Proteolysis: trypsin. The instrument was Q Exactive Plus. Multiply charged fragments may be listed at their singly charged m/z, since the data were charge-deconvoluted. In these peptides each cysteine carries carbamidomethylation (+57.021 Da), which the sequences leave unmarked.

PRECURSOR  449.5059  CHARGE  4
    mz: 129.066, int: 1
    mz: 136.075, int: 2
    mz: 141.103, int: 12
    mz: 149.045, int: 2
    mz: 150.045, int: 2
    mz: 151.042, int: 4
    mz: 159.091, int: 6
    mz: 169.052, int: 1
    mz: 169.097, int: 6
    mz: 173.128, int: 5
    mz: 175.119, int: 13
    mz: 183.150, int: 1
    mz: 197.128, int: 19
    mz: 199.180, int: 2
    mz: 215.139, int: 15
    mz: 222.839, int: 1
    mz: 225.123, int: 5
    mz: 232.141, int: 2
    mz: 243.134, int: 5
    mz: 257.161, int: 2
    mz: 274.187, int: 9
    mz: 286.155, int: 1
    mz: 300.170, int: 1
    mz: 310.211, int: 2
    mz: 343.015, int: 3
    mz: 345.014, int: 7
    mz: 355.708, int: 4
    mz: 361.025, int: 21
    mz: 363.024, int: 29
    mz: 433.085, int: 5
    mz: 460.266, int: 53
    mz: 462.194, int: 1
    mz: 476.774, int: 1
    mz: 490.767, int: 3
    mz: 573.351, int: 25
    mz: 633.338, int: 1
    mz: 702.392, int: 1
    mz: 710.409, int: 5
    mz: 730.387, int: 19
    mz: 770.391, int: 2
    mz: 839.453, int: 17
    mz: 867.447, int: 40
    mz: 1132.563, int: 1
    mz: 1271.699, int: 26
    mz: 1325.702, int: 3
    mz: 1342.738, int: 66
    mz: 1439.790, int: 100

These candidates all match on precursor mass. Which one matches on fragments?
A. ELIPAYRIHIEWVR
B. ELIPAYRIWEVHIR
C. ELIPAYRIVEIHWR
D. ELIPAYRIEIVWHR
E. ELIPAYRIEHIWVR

Pick E, ELIPAYRIEHIWVR. Series b and y, matched ions: 10 for A, 7 for B, 7 for C, 9 for D and 12 for E.

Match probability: 0.99
Fragment matches: y1 at 175.12, y2 at 274.19, y3 at 460.27, y4 at 573.35, y5 at 710.41, y5 2+ at 355.71, y6 at 839.45, y7 2+ at 476.77, y9 at 1271.70, y10 at 1342.74, y11 at 1439.79, b2 at 243.13, y2-NH3 at 257.16, y10-NH3 at 1325.70, b2-H2O at 225.12, a2 at 215.14, PA-CO internal at 141.10, PA internal at 169.10, WV internal at 286.16, IW internal at 300.17, PAYRIE internal at 730.39, Imm-Y at 136.08, Imm-W at 159.09